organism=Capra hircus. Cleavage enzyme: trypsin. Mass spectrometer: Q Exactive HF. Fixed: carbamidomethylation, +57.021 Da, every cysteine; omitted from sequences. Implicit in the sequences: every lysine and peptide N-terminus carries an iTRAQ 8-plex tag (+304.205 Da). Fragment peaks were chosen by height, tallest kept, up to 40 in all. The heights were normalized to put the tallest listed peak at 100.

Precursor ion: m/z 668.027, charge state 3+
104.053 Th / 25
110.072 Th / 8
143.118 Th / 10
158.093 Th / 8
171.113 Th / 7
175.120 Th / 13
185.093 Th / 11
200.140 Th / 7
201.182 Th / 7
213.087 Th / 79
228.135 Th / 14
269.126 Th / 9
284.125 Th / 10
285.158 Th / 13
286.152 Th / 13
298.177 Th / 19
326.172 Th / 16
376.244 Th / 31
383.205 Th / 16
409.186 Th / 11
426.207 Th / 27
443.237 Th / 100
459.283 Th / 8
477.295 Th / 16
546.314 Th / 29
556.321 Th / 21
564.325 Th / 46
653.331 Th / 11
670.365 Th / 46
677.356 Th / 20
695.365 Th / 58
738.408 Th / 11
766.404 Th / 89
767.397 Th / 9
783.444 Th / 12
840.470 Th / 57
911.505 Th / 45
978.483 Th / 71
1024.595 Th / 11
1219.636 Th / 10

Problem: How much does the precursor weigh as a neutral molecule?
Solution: Result 2001.059 Da; calc: (m/z − 1.00728) × 3.

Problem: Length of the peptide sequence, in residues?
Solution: It contains 18 residues.

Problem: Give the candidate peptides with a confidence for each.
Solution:
1. ATSMAPDIAGLNLPGGGR, 99%

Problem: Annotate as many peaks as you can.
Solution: 175.120 = y1, 443.237 = y5, 556.321 = y6, 670.365 = y7, 783.444 = y8, 840.470 = y9, 911.505 = y10, 1024.595 = y11, 376.244 = b1, 477.295 = b2, 564.325 = b3, 695.365 = b4, 766.404 = b5, 978.483 = b7, 1219.636 = b10, 158.093 = y1-NH3, 426.207 = y5-NH3, 653.331 = y7-NH3, 459.283 = b2-H2O, 546.314 = b3-H2O, 677.356 = b4-H2O, 738.408 = a5, 143.118 = internal-GL-CO, 171.113 = internal-GL, 185.093 = internal-PD-CO, 200.140 = internal-LN-CO, 213.087 = internal-PD, 228.135 = internal-LN, 269.126 = internal-PGGG, 284.125 = internal-APD, 285.158 = internal-GLN, 326.172 = internal-PDI, 104.053 = immonium M

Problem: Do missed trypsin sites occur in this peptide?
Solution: None.

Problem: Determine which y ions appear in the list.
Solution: y1, y5, y6, y7, y8, y9, y10 and y11.

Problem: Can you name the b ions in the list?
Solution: b1, b2, b3, b4, b5, b7 and b10.